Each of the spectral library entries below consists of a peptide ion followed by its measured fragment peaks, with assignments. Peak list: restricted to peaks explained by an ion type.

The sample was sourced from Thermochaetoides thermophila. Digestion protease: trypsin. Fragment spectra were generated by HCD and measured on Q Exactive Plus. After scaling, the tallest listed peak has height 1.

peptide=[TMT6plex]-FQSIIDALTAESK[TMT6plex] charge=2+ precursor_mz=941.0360
120.080 : 0.10 <immonium F>
230.169 : 0.96 <whole tag>
349.243 : 0.18 <a1>
376.274 : 0.44 <y1>
377.238 : 0.44 <b1>
463.306 : 0.47 <y2>
477.302 : 0.05 <a2>
505.296 : 0.41 <b2>
564.334 : 0.05 <a3>
592.325 : 0.44 <b3>
663.387 : 0.29 <y4>
677.417 : 0.24 <a4>
687.402 : 0.11 <b4-H2O>
705.412 : 0.50 <b4>
746.424 : 0.04 <y5-H2O>
764.434 : 0.48 <y5>
818.496 : 0.41 <b5>
877.518 : 0.22 <y6>
932.033 : 0.36 <parent-H2O 2+>
932.533 : 0.56 <parent-NH3 2+>
933.523 : 1.00 <b6>
948.555 : 0.64 <y7>
1004.559 : 0.44 <b7>
1063.579 : 0.50 <y8>
1117.642 : 0.33 <b8>
1176.664 : 0.55 <y9>
1218.692 : 0.16 <b9>
1271.715 : 0.12 <b10-H2O>
1376.780 : 0.28 <y11>
1418.766 : 0.20 <b11>
1504.840 : 0.16 <y12>
Match confidence: high

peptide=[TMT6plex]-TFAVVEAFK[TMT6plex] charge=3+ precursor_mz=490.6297
102.055 : 0.07 <immonium E>
120.080 : 0.18 <immonium F>
173.092 : 0.02 <int. EA-CO>
183.076 : 0.01 <int. EA-H2O>
201.087 : 0.01 <int. EA>
201.123 : 0.04 <int. VE-CO>
229.118 : 0.07 <int. VE>
230.170 : 0.09 <whole tag>
262.175 : 0.06 <y2 2+>
331.217 : 0.04 <b1>
376.275 : 0.46 <y1>
450.290 : 0.02 <a2>
478.285 : 0.13 <b2>
521.327 : 0.06 <a3>
523.343 : 0.52 <y2>
549.322 : 0.72 <b3>
594.380 : 0.38 <y3>
620.396 : 0.10 <a4>
648.391 : 1.00 <b4>
705.412 : 0.09 <y4-H2O>
719.465 : 0.02 <a5>
723.423 : 0.27 <y4>
747.459 : 0.29 <b5>
822.491 : 0.05 <y5>
848.509 : 0.01 <a6>
876.502 : 0.11 <b6>
947.539 : 0.03 <b7>
Match confidence: high

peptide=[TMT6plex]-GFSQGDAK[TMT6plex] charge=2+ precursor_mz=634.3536
230.170 : 0.52 <whole tag>
259.196 : 0.03 <a1>
287.191 : 0.16 <b1>
376.275 : 0.19 <y1>
406.264 : 0.15 <a2>
434.258 : 0.20 <b2>
447.312 : 0.90 <y2>
493.295 : 0.04 <a3>
503.279 : 0.02 <b3-H2O>
521.291 : 0.13 <b3>
544.327 : 0.02 <y3-H2O>
562.338 : 0.07 <y3>
619.360 : 0.24 <y4>
621.355 : 0.07 <a4>
625.350 : 0.23 <parent-H2O 2+>
625.846 : 0.24 <parent-NH3 2+>
631.342 : 0.02 <b4-H2O>
649.350 : 0.17 <b4>
706.370 : 0.08 <b5>
729.403 : 0.01 <y5-H2O>
730.391 : 0.04 <y5-NH3>
747.421 : 0.13 <y5>
804.374 : 0.02 <b6-NH3>
816.435 : 0.02 <y6-H2O>
821.398 : 1.00 <b6>
834.451 : 0.26 <y6>
864.439 : 0.02 <a7>
892.434 : 0.14 <b7>
981.516 : 0.12 <y7>
Match confidence: high